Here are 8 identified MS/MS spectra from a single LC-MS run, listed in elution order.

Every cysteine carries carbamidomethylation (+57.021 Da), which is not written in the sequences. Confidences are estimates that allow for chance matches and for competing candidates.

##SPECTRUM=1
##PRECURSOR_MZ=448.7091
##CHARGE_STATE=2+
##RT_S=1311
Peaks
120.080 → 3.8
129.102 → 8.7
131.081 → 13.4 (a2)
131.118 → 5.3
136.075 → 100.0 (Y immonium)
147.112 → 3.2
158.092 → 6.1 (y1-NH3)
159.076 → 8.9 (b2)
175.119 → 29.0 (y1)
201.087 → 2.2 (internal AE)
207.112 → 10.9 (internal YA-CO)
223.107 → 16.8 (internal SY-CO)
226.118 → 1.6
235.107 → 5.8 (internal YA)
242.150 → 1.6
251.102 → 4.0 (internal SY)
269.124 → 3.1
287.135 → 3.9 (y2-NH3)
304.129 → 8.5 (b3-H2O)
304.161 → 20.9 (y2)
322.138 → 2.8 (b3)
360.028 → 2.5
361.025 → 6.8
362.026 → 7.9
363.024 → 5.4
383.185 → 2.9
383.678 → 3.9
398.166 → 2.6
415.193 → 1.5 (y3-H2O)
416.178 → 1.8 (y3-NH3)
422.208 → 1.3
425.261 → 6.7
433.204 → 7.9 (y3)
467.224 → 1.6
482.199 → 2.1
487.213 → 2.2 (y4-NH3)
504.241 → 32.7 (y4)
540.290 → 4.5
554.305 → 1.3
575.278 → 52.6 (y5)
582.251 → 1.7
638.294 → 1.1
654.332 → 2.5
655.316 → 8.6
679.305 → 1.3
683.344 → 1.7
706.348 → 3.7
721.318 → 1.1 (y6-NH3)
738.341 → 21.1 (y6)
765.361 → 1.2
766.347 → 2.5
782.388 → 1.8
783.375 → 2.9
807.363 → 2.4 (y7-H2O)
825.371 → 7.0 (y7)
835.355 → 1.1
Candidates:
  ASYAAEER 99%
Looks chimeric with: IQNDLHR [z=2] - b2 242.150, y3 425.261, y4 540.290, y5 654.332, y6 782.388

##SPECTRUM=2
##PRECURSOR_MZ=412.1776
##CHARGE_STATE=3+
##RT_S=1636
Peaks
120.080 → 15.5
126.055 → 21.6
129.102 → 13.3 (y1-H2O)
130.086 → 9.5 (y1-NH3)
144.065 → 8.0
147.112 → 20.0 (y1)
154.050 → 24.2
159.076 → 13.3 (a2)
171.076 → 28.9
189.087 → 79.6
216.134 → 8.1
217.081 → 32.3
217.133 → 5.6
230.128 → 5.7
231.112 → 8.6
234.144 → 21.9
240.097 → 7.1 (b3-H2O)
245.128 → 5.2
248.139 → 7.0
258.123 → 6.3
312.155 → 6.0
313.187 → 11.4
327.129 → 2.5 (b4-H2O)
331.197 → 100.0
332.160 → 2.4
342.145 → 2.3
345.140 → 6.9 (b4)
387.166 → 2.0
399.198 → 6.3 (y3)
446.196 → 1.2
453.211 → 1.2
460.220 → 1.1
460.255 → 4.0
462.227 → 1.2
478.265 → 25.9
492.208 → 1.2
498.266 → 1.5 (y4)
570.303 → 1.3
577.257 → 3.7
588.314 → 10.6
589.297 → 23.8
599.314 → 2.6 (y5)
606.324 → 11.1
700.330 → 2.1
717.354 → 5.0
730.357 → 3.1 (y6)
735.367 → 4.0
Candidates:
  DAASCMTVHDK 90%
Looks chimeric with: SEQFPSK [z=2] - b2 217.081, y2 234.144, y3 331.197, y4 478.265, b4 492.208, y5 606.324, y6 735.367

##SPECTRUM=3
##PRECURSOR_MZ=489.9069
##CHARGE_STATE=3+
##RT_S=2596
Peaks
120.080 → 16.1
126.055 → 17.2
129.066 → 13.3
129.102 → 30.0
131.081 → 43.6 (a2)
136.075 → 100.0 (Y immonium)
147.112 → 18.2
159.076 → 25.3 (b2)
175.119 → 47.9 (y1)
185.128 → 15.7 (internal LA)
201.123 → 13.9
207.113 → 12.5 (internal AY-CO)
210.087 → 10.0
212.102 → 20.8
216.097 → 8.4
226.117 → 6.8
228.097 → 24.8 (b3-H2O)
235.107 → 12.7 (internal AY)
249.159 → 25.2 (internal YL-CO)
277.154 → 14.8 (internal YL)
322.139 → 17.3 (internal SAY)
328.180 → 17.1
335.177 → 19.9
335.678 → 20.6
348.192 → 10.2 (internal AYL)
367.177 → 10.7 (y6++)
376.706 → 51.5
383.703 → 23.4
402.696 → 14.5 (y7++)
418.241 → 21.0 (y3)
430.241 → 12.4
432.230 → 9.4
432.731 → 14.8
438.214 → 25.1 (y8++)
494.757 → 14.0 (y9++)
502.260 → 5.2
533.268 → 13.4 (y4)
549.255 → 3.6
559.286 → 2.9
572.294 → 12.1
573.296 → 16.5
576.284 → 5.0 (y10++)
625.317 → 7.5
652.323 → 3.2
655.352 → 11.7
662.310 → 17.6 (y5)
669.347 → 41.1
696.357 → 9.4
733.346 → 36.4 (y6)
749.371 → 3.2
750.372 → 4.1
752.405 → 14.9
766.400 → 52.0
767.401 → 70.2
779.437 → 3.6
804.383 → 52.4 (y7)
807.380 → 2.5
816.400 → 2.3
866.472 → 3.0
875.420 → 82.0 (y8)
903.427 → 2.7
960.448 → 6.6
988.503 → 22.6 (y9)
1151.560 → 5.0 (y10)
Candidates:
  ASSAYLAAAEDKDR 99%
Looks chimeric with: GGPPPPNWR [z=2] - b3 212.102, y4 572.294, y5 669.347, y6 766.400

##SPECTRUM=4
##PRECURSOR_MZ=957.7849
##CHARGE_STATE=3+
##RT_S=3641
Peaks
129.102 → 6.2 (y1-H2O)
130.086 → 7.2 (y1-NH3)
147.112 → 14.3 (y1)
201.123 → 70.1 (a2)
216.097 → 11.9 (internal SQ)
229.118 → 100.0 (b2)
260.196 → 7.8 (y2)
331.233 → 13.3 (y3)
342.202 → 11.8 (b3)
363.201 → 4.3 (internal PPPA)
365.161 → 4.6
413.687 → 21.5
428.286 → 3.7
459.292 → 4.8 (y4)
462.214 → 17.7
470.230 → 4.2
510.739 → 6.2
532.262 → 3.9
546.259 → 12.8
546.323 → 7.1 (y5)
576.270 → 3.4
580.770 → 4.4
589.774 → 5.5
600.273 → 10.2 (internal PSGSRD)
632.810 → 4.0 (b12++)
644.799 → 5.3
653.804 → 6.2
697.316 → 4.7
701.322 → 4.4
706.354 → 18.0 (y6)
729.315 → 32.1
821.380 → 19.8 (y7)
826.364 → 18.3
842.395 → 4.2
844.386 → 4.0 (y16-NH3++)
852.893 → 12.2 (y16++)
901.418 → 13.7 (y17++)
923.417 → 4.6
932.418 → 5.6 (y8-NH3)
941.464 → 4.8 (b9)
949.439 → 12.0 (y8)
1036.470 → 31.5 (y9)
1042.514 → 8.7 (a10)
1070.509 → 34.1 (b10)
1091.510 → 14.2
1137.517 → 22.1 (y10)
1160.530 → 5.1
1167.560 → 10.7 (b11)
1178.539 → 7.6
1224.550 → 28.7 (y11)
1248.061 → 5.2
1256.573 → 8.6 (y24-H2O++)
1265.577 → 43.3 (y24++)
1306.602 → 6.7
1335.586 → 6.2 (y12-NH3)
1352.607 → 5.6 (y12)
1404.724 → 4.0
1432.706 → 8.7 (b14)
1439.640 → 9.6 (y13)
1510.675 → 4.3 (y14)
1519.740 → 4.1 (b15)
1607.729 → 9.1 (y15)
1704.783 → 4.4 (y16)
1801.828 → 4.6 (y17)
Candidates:
  DLLPSGSRDEPPPASQSTSQDCSQALK 99%

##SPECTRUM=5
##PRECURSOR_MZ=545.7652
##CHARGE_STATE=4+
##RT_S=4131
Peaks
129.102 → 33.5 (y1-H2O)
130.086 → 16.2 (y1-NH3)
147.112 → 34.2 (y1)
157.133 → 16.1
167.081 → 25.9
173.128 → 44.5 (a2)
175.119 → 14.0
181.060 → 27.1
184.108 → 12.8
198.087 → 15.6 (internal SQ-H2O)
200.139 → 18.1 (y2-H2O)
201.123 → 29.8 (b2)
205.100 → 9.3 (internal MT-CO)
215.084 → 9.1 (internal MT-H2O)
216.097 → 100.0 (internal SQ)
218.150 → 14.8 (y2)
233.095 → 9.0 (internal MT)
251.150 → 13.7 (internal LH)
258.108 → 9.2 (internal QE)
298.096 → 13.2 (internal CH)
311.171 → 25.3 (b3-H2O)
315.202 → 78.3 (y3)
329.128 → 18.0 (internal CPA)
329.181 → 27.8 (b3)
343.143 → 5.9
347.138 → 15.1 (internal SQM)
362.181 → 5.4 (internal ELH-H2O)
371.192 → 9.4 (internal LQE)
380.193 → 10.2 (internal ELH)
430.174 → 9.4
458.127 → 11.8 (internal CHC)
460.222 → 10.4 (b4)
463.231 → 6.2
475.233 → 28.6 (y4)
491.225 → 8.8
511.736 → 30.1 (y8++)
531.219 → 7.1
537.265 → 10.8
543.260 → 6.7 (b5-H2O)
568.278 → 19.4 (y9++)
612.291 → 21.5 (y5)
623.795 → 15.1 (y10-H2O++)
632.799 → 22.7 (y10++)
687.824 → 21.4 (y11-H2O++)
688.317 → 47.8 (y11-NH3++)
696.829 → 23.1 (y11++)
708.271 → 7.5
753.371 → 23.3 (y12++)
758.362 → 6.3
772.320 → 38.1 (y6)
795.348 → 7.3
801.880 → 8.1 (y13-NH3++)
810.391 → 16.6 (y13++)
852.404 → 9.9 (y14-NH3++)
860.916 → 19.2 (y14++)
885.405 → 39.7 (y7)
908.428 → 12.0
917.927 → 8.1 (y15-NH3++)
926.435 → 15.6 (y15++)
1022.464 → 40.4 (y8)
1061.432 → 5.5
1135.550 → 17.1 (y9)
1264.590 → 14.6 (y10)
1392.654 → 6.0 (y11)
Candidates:
  ISQMTNLQELHLCHCPAK 99%

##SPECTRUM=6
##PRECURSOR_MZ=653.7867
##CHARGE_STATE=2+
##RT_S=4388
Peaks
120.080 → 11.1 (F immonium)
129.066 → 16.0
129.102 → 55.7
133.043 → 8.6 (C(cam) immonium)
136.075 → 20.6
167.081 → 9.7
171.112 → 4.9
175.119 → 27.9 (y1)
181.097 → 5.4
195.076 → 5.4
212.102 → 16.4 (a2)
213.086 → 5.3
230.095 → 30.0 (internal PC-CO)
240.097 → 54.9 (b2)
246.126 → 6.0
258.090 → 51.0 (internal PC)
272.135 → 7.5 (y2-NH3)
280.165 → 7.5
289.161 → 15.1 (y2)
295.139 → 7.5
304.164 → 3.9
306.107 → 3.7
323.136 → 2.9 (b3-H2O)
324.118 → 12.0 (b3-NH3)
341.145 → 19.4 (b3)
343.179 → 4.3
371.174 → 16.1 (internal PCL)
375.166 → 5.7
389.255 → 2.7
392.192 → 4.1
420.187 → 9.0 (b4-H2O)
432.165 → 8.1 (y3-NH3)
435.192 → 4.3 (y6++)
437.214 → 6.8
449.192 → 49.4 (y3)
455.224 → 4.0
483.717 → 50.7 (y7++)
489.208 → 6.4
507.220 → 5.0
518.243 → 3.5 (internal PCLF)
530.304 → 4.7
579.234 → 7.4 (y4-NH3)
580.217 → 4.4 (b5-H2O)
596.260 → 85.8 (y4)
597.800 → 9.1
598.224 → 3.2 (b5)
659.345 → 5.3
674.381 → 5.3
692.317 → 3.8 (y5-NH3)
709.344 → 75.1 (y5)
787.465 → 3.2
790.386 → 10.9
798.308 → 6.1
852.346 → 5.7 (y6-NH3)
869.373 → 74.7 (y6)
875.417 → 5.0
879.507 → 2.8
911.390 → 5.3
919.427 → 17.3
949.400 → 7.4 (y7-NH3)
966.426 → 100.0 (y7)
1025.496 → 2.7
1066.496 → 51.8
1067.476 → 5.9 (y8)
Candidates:
  [Gln->pyro-Glu]-QQTPCLFCNR 99%
Looks chimeric with: IKFEMEQNLR [z=2] - b3 389.255, y4 530.304, y5 659.345, y6 790.386, y7 919.427, y8 1066.496

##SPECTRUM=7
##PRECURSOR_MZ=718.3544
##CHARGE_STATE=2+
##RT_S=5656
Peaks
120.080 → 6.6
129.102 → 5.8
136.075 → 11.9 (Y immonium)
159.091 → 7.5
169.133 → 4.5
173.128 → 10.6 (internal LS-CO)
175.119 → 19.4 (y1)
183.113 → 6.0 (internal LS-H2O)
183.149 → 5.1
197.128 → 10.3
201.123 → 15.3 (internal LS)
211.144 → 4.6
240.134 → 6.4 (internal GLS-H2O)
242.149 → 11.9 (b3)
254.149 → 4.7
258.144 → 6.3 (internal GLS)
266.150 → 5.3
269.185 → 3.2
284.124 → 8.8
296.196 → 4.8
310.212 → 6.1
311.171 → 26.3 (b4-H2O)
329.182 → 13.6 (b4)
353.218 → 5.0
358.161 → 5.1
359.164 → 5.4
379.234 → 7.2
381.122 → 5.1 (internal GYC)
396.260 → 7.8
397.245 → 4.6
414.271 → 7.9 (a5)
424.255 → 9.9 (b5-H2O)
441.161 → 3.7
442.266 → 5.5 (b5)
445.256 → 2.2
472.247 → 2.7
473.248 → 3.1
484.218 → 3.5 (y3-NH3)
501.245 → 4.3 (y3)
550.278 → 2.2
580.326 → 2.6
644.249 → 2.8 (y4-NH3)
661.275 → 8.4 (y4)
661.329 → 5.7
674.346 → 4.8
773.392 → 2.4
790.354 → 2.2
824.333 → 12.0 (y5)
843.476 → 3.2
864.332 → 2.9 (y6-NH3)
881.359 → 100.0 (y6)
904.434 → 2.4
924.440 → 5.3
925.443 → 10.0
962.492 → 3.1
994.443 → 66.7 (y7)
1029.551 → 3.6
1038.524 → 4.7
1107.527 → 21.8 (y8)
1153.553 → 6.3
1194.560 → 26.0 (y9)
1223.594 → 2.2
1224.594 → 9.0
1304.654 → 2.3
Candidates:
  AGLSLLGYCYYR 99%

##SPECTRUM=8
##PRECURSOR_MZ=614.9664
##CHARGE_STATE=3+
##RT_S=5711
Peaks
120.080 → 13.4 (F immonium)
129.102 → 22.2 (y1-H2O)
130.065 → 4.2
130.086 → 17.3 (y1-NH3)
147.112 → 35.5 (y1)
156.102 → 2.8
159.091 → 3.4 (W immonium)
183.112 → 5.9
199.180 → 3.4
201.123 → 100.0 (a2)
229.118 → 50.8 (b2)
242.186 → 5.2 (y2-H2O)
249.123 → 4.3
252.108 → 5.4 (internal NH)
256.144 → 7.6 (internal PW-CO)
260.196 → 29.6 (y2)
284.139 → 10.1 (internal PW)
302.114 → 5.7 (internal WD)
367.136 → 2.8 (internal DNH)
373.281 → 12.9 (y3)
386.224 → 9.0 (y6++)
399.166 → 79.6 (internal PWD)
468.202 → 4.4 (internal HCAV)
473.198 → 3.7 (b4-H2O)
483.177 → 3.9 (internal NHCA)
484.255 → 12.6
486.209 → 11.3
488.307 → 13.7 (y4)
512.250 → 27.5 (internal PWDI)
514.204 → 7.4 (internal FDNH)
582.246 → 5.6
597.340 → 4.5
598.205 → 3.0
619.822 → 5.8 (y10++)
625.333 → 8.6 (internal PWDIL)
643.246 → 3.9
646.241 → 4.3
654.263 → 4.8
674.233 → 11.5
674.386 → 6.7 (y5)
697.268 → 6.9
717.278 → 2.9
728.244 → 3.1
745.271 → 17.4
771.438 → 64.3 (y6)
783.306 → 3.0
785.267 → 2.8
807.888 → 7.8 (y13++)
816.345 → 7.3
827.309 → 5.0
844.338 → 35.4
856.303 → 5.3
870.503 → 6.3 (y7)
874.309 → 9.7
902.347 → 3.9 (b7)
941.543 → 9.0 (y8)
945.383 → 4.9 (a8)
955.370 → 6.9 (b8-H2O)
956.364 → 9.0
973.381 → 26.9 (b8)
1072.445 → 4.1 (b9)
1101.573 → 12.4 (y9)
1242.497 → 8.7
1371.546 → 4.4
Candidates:
  VEFDNHCAVPWDILK 99%

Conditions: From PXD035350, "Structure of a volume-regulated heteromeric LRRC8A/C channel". Species listed for the study: Homo sapiens and Mus musculus. Proteins were subjected to digestion with trypsin. What were the spectra measured on? Orbitrap Exploris 480.